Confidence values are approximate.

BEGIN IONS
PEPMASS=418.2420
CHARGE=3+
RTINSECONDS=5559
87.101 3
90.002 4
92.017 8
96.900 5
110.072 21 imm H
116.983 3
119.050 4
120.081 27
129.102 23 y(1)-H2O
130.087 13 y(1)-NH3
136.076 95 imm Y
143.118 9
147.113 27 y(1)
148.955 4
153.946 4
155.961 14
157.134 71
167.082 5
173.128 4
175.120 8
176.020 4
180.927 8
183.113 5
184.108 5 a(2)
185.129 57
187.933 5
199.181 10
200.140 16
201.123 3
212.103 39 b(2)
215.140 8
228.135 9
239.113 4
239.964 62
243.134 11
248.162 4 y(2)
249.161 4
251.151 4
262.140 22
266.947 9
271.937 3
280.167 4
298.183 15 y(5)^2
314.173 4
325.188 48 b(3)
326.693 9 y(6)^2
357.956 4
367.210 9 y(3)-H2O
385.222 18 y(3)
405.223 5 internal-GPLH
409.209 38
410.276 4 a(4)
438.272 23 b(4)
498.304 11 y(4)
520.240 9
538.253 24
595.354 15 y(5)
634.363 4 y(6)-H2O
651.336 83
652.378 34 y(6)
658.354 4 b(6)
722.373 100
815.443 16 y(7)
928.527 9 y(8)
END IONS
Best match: PNILYGPLHTK
Match confidence: confident
Runners-up: nothing close
Modifications: none; Formula: C59H93N15O15; Calculated mass: 1251.6976 Da; Mass error: +5.3 ppm; Matched intensity: 40%; Species: Mus musculus; Peptide ends: one end was not made by the enzyme; Order taken from the database: P1-N2

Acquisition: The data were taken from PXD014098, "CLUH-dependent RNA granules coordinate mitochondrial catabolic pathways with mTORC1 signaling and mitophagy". The sample under study is from Mus musculus. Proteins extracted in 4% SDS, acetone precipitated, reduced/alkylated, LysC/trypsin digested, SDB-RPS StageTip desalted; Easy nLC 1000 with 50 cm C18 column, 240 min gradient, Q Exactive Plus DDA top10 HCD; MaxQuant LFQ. Recorded for this sample: material: primary hepatocytes; genotype: liver-specific Cluh knockout. Digested with trypsin. Tandem mass spectra were obtained by HCD.